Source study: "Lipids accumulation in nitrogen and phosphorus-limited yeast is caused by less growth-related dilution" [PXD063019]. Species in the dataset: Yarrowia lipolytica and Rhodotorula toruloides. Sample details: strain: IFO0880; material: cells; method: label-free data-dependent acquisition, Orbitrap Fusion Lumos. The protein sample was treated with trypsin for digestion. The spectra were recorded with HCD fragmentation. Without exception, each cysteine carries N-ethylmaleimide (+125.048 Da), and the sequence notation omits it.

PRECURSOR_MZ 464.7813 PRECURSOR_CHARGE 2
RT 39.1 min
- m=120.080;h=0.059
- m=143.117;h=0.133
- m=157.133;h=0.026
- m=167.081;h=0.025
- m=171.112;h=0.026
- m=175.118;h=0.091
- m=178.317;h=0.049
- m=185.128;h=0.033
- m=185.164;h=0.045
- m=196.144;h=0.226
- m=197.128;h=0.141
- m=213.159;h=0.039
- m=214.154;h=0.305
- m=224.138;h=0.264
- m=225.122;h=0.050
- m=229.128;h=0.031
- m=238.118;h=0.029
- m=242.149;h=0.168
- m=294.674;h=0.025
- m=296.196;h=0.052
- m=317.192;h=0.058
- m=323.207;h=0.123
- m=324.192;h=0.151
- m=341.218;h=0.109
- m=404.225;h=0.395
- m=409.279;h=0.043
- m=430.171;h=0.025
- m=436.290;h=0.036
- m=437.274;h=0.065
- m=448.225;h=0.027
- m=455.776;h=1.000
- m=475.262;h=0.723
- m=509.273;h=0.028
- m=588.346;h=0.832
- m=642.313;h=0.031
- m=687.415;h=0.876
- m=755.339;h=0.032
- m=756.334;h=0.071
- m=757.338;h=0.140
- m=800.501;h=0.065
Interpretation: QLVLASAAR
Probability correct: 0.99
Not ruled out: none in contention
PTMs: none | Calculated monoisotopic mass: 927.5502 Da | Precursor error: -2.3 ppm | Bond coverage: 7 of 8
What each peak is:
m/z 157.13: internal LA-CO
m/z 175.12: y_1
m/z 185.13: internal LA
m/z 185.16: internal LV-CO
m/z 213.16: internal LV
m/z 214.15: a_2
m/z 224.14: b_2-H2O
m/z 225.12: b_2-NH3
m/z 229.13: y_2-NH3
m/z 242.15: b_2
m/z 294.67: y_6++
m/z 317.19: y_3
m/z 323.21: b_3-H2O
m/z 324.19: b_3-NH3
m/z 341.22: b_3
m/z 404.23: y_4
m/z 436.29: b_4-H2O
m/z 437.27: b_4-NH3
m/z 455.78: prec-H2O++
m/z 475.26: y_5
m/z 588.35: y_6
m/z 687.42: y_7
m/z 800.50: y_8